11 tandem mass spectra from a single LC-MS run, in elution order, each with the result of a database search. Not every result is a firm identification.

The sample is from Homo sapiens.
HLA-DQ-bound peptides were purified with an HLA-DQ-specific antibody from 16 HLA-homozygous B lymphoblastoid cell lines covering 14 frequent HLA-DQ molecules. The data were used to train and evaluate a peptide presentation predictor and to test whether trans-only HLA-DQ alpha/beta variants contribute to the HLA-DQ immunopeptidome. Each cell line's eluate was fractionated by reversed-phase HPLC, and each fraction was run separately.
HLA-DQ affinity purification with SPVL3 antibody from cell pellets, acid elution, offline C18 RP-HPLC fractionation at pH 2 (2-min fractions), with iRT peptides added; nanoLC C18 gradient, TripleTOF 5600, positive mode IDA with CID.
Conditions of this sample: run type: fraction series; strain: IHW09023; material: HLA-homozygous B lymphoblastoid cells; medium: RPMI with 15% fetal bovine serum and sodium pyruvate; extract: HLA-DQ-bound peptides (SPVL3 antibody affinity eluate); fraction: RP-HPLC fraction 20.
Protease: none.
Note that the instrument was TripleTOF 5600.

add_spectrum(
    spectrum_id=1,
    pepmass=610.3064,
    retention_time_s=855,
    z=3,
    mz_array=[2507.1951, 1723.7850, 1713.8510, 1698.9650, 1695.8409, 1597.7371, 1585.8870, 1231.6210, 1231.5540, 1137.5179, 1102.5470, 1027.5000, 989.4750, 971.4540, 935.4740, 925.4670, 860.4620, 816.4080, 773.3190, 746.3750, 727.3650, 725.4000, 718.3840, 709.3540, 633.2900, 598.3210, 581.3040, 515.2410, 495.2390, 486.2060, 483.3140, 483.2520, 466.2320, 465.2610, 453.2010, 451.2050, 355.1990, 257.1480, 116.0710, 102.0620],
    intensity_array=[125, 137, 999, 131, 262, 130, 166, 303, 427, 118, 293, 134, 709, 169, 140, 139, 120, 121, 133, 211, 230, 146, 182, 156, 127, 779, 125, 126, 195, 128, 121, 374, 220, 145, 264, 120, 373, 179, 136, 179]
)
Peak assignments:
| m/z | ion |
|---|---|
| 116.0710 | y1 |
| 355.1990 | y3-NH3 |
| 483.2520 | y4-H2O |
| 495.2390 | b8 2+ |
| 581.3040 | y5-NH3 |
| 598.3210 | y5 |
| 633.2900 | b5 |
| 709.3540 | y6-H2O |
| 718.3840 | a6 |
| 727.3650 | y6 |
| 746.3750 | b6 |
| 925.4670 | b8-CH4SO |
| 971.4540 | b8-H2O |
| 989.4750 | b8 |
| 1102.5470 | b9 |
| 1695.8409 | b14-H2O |
| 1713.8510 | b14 |
Shortlist:
1) M[Oxidation]KEVELNELEPEKQP (90%)

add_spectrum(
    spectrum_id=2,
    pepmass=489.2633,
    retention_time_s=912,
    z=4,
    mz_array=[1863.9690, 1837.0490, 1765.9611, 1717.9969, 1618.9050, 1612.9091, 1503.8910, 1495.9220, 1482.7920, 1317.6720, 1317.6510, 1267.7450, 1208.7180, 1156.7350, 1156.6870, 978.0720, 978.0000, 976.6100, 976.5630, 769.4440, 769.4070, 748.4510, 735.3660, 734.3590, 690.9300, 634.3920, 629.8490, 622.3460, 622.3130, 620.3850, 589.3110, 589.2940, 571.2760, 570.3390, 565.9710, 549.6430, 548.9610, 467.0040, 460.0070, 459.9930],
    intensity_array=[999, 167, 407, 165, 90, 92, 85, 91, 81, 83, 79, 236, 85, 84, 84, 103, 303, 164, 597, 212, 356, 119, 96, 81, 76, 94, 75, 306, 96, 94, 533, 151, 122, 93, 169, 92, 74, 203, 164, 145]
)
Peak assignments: none
Shortlist: no confident match

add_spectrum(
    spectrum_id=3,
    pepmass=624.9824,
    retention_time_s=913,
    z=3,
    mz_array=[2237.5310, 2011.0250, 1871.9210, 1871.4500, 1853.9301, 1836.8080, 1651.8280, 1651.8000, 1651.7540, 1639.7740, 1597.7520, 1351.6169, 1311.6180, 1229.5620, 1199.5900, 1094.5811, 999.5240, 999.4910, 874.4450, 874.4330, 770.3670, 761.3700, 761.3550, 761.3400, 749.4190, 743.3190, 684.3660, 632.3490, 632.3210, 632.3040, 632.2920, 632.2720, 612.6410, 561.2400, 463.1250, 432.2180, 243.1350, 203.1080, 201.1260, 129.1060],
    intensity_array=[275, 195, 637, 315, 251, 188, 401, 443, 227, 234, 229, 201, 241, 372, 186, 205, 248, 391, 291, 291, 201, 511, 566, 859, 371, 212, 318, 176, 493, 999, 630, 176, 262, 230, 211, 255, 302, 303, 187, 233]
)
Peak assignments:
| m/z | ion |
|---|---|
| 432.2180 | y3 |
| 632.3040 | y5 |
| 684.3660 | b6 |
| 743.3190 | y6-H2O |
| 761.3400 | y6 |
| 874.4330 | y7 |
| 999.5240 | b9 |
| 1094.5811 | b10-H2O |
Shortlist:
1) ADLQKQVTDLEAEREQ (90%)

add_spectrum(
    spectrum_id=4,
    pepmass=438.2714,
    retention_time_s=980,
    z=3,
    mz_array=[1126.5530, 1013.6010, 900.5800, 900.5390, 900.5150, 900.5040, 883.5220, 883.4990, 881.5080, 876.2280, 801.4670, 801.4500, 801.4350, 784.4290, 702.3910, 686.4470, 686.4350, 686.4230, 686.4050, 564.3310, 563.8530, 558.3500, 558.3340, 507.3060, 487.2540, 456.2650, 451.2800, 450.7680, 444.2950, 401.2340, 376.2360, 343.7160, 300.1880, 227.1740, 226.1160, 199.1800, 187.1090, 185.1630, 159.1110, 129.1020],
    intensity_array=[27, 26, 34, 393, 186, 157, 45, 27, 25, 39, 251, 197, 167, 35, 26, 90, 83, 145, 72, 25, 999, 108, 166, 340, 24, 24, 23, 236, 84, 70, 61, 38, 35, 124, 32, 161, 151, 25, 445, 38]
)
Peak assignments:
| m/z | ion |
|---|---|
| 159.1110 | a2 |
| 187.1090 | b2 |
| 199.1800 | II-CO internal |
| 227.1740 | II internal |
| 300.1880 | b3 |
| 343.7160 | y6 2+ |
| 376.2360 | y10 3+ |
| 401.2340 | y7 2+ |
| 444.2950 | y4 |
| 450.7680 | y8 2+ |
| 456.2650 | KNGR internal |
| 507.3060 | y9 2+ |
| 558.3340 | y5 |
| 563.8530 | y10 2+ |
| 686.4350 | y6 |
| 784.4290 | y7-NH3 |
| 801.4500 | y7 |
| 883.4990 | y8-NH3 |
| 900.5150 | y8 |
| 1013.6010 | y9 |
Shortlist:
1) SVIIVDKNGRLV (99%)

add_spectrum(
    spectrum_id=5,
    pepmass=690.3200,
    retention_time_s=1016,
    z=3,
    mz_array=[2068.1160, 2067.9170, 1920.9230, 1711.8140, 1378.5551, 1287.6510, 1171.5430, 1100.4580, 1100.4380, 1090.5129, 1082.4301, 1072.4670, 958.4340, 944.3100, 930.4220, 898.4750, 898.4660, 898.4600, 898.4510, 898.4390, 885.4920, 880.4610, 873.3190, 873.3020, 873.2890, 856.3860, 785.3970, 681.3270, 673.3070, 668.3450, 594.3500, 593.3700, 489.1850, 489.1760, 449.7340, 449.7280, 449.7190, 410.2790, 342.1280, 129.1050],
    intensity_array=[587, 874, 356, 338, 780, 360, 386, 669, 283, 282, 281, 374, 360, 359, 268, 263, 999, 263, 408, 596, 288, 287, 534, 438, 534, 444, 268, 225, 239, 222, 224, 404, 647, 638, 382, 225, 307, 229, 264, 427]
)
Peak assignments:
| m/z | ion |
|---|---|
| 449.7280 | y8 2+ |
| 489.1850 | y4 |
| 856.3860 | b7 |
| 898.4510 | y8 |
| 1072.4670 | a9 |
| 1100.4580 | b9 |
Shortlist:
1) VKPDDWDEDAPAKIPDEE (60%)
2) something unlisted (40%)

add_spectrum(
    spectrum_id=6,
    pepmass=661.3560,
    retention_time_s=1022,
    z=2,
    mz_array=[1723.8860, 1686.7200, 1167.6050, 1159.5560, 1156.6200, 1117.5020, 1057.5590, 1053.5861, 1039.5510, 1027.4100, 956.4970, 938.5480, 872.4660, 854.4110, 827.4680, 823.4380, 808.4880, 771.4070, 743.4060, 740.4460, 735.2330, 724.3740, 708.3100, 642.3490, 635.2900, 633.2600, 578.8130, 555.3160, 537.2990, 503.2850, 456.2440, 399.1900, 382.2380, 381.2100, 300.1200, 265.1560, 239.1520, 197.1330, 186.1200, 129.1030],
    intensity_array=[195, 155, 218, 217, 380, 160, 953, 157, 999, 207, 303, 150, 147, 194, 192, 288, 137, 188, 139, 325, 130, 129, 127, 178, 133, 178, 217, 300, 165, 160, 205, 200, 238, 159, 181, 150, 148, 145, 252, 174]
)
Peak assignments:
| m/z | ion |
|---|---|
| 186.1200 | b2 |
| 265.1560 | y2 |
| 382.2380 | b4 |
| 456.2440 | PVTTG internal |
| 555.3160 | PVTTGV internal |
| 578.8130 | b12 2+ |
| 827.4680 | b9 |
| 956.4970 | b10 |
| 1039.5510 | y10 |
| 1057.5590 | b11 |
| 1156.6200 | b12 |
Shortlist:
1) GKPVTTGVSETVF (99%)

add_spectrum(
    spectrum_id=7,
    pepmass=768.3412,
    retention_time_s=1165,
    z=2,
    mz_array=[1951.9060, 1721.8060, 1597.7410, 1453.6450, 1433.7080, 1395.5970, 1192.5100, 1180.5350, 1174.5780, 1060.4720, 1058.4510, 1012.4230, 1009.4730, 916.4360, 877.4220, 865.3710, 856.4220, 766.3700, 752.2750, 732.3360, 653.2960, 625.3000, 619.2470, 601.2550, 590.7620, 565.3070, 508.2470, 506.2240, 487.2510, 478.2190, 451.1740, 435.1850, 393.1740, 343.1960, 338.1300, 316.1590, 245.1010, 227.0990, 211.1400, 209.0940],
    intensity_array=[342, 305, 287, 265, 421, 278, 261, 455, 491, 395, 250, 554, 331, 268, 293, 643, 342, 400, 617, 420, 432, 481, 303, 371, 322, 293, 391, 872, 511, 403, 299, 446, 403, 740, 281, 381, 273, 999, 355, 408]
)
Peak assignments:
| m/z | ion |
|---|---|
| 209.0940 | b2-H2O |
| 227.0990 | b2 |
| 338.1300 | b3-H2O |
| 393.1740 | y3 |
| 435.1850 | b4-H2O |
| 506.2240 | b5-H2O |
| 590.7620 | y10 2+ |
| 619.2470 | y5-H2O |
| 653.2960 | b6-H2O |
| 752.2750 | y6 |
| 766.3700 | b7-H2O |
| 865.3710 | y7 |
| 1012.4230 | y8 |
| 1180.5350 | y10 |
Shortlist:
1) EPEPAFIDEDKMD (99%)

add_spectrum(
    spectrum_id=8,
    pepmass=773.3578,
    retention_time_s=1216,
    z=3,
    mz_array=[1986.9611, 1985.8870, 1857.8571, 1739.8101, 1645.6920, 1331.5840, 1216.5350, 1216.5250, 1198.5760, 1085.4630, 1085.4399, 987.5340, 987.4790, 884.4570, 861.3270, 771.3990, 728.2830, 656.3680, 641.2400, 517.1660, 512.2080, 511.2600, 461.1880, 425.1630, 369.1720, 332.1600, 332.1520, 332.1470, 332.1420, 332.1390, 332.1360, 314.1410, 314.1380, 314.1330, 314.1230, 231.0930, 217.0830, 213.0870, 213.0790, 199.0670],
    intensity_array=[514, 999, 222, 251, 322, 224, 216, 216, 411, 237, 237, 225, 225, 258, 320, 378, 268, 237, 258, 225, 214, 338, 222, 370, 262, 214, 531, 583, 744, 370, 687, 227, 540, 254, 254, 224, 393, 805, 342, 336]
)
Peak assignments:
| m/z | ion |
|---|---|
| 217.0830 | y2-H2O |
| 314.1330 | b3 |
| 332.1470 | y3 |
| 461.1880 | y4 |
| 512.2080 | b5-H2O |
| 641.2400 | b6-H2O |
| 728.2830 | b7-H2O |
| 861.3270 | b8 |
| 1085.4399 | b10-H2O |
| 1198.5760 | y11-NH3 |
| 1216.5250 | b11 |
| 1645.6920 | b15 |
| 1857.8571 | b17 |
Shortlist:
1) EPSSEESDLEIDKEGVIEPDT (90%)

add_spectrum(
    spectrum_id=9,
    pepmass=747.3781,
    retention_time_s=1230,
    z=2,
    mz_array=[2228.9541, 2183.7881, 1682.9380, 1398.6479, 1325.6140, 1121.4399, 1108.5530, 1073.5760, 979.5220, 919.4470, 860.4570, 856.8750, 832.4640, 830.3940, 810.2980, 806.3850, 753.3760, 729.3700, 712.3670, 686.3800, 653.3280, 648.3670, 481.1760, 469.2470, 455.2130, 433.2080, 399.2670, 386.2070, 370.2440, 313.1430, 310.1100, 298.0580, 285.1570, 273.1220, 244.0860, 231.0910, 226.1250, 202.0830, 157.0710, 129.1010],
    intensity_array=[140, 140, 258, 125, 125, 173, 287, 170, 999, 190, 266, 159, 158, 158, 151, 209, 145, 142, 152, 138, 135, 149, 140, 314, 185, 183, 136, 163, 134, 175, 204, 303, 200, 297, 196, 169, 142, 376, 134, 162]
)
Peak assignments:
| m/z | ion |
|---|---|
| 202.0830 | b2 |
| 273.1220 | b3 |
| 386.2070 | b4 |
| 979.5220 | y9 |
| 1108.5530 | y10 |
Shortlist:
1) SNALEPDFKATSIT (90%)

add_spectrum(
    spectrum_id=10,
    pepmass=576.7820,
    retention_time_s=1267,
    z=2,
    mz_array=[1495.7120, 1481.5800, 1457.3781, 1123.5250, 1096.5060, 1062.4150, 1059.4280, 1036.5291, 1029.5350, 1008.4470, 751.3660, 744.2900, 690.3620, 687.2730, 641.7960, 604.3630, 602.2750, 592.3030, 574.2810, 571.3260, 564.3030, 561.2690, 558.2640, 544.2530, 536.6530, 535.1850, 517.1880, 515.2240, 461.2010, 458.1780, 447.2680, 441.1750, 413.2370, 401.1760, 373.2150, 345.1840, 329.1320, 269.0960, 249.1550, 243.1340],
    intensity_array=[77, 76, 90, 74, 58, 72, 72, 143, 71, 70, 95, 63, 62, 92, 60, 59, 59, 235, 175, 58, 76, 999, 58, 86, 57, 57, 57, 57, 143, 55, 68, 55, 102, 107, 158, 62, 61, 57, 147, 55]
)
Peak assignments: none
Shortlist: unidentified

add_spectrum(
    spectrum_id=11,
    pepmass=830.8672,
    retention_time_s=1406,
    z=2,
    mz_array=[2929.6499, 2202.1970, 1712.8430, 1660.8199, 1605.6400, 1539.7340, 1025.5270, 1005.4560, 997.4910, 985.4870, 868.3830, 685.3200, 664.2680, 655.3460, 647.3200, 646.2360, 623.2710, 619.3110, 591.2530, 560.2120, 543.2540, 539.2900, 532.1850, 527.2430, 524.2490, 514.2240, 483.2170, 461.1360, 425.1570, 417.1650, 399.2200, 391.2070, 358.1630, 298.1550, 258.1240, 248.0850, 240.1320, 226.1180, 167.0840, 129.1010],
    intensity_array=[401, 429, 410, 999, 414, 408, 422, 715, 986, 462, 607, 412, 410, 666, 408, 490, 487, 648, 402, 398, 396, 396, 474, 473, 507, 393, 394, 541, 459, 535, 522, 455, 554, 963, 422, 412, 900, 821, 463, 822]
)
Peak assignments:
| m/z | ion |
|---|---|
| 248.0850 | y2 |
| 358.1630 | b3 |
| 646.2360 | y6-H2O |
| 997.4910 | b9 |
Shortlist:
1) IDEPSIDNITEDADN (60%)
2) something unlisted (40%)